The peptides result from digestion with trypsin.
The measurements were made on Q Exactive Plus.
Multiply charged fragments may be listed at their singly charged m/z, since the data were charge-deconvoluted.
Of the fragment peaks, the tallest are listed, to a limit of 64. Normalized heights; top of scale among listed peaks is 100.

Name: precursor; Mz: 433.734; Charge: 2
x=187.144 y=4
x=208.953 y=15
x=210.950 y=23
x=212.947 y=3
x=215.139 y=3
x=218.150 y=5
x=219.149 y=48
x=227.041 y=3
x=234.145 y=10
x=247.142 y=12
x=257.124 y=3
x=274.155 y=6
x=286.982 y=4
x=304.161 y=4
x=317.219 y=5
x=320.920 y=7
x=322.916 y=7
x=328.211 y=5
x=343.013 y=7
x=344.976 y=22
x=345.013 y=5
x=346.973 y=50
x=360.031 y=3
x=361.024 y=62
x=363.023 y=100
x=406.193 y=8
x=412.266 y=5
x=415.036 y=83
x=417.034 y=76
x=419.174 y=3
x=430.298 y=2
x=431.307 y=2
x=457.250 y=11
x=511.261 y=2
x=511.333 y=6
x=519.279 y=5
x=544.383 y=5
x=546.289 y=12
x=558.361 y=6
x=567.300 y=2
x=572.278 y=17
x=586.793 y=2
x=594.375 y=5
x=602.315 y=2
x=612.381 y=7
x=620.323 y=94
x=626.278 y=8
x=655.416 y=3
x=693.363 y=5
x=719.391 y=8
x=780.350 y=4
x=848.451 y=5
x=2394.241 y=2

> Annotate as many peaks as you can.
234.15 [y2 +SK]; 406.19 [y4 +GD]; 519.28 [y5 +L]; 620.32 [y6 +T]; 719.39 [y7 +V]; 247.14 [b2 +FV]; 602.32 [y6-H2O]; 219.15 [a2]

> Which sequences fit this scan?
FVTLGDSK
Estimated confidence: 99%

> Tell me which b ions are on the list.
b2.

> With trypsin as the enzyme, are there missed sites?
None present.

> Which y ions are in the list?
y2, y4, y5, y6 and y7.

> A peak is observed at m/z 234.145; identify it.
m/z: 234.145 | Ion: y2 | Description: the last 2 residues (SK), charge 1+